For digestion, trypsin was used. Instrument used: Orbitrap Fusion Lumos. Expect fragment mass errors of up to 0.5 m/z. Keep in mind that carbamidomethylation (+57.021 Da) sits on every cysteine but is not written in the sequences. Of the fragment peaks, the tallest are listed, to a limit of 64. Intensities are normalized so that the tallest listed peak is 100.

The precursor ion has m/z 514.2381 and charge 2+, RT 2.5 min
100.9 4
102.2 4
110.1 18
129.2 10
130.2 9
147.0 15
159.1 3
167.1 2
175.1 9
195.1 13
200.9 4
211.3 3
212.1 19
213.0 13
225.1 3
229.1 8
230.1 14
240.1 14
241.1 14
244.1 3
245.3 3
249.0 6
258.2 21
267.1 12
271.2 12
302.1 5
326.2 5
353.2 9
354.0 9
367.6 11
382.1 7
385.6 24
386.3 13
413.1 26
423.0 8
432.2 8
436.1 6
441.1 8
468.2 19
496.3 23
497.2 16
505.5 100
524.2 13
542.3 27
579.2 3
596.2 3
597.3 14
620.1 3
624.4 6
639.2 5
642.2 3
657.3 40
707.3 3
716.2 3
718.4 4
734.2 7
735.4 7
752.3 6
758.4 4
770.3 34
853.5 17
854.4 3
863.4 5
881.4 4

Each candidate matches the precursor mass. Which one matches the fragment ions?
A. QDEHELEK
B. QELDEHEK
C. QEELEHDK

The answer is B. The b and y ions that match come to 6 for A, 11 for B and 6 for C.

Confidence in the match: 99%
Interpreted peaks:
110.1,imm H
129.2,y1-H2O
147.0,y1
230.1,a2
240.1,b2-H2O
258.2,b2
353.2,b3-H2O
385.6,y6^2+
413.1,y3
468.2,b4-H2O
505.5,parent-H2O^2+
524.2,y4-H2O
542.3,y4
597.3,b5-H2O
639.2,y5-H2O
657.3,y5
734.2,b6-H2O
770.3,y6
863.4,b7-H2O